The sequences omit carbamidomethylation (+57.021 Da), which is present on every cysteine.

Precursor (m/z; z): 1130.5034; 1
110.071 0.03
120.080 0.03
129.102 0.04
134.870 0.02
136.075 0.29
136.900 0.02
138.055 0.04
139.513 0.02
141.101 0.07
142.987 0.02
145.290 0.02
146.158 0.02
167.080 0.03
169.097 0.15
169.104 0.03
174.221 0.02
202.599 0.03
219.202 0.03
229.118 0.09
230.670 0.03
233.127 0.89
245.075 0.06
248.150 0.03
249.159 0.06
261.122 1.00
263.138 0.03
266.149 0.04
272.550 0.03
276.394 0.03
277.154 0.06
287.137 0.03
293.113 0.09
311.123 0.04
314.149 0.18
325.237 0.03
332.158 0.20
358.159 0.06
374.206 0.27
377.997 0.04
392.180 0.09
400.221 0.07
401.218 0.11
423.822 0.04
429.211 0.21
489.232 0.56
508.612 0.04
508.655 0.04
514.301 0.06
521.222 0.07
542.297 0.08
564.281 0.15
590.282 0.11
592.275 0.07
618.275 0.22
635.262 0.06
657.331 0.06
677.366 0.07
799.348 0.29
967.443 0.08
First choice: YPAPYLDEY 0.99
Modifications: none; Elemental formula: C55H71N9O17; Calculated mass: 1129.4968 Da; Precursor mass error: -0.6 ppm; Observed mass: 1129.496 Da; Residues the ladder does not order: L6-D7, E8-Y9
Assignments: 261.12: b2 | 233.13: a2 | 489.23: int(PYLD) | 136.08: immonium Y | 799.35: y6 | 374.21: int(PYL) | 618.28: int(PYLDE) | 429.21: b4 | 332.16: b3 | 564.28: a5 | 169.10: int(PA) | 401.22: a4 | 392.18: int(YLD) | 229.12: int(LD) | 293.11: y2-H2O | 542.30: int(PAPYL) | 967.44: y8 | 521.22: y4-H2O | 592.28: b5 | 141.10: int(PA-CO) | 249.16: int(YL-CO) | 277.15: int(YL) | 245.08: int(DE) | 358.16: int(LDE) | 266.15: int(PAP) | 311.12: y2

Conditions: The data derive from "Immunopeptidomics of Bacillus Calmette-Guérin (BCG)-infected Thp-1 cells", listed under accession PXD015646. Recorded for this sample: organism: Homo sapiens infected with Mycobacterium bovis BCG; strain: THP-1; material: macrophage-like cells (PMA-differentiated); treatment: infection with BCG-GFP; extract: HLA class I-bound peptides (W6/32 immunoprecipitation); fraction: pooled even HPLC fractions. Measurement was carried out with no protease digestion. The peptides were measured on Orbitrap Fusion Lumos.